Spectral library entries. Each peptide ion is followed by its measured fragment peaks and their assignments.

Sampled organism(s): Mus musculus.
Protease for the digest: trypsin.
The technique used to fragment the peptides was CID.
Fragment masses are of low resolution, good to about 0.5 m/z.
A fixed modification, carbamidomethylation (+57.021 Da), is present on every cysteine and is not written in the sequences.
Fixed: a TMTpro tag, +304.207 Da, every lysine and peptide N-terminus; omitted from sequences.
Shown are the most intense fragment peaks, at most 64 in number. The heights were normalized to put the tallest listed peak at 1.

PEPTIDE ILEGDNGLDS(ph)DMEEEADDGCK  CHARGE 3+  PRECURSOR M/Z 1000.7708
898.4 , 1.000 = y5
451.3 , 0.907 = y1
668.4 , 0.822 = y3
952.5 , 0.760
783.3 , 0.742 = y4
951.4 , 0.733
976.3 , 0.583
947.5 , 0.530
1117.8 , 0.510
1098.6 , 0.467 = y7
981.5 , 0.459
899.5 , 0.457 = y5 M+1
1116.6 , 0.457 = b8
989.3 , 0.454
418.3 , 0.439 = b1
942.8 , 0.398 = y13^2
903.1 , 0.396 = b14-H3PO4^2
894.3 , 0.386
660.4 , 0.376 = b3
1774.7 , 0.372
611.4 , 0.362 = y2
531.4 , 0.349 = b2
985.1 , 0.346
784.4 , 0.320 = y4 M+1
838.5 , 0.316 = b13-H3PO4^2
1645.7 , 0.307
1118.9 , 0.300
983.1 , 0.296
560.3 , 0.293
1052.5 , 0.289
946.5 , 0.283 = b6
1212.7 , 0.277
935.2 , 0.273
1449.8 , 0.273
1275.5 , 0.270 = b20^2
1138.4 , 0.265
956.7 , 0.259
1181.9 , 0.254
972.2 , 0.251
945.3 , 0.248
977.1 , 0.244
880.4 , 0.240 = y5-H2O
1244.3 , 0.240
1099.5 , 0.237 = y7 M+1
1227.4 , 0.237
927.7 , 0.233
1087.8 , 0.231
1100.6 , 0.230
1218.4 , 0.229
943.6 , 0.228
1043.9 , 0.226
909.1 , 0.220
1176.2 , 0.220
614.6 , 0.220
669.4 , 0.220 = y3 M+1
904.3 , 0.220
1300.5 , 0.213
1903.7 , 0.208
907.4 , 0.208
941.3 , 0.207
1773.7 , 0.203 = b13
911.0 , 0.201
485.5 , 0.197 = y6^2
832.4 , 0.195 = b5
ID confidence: confident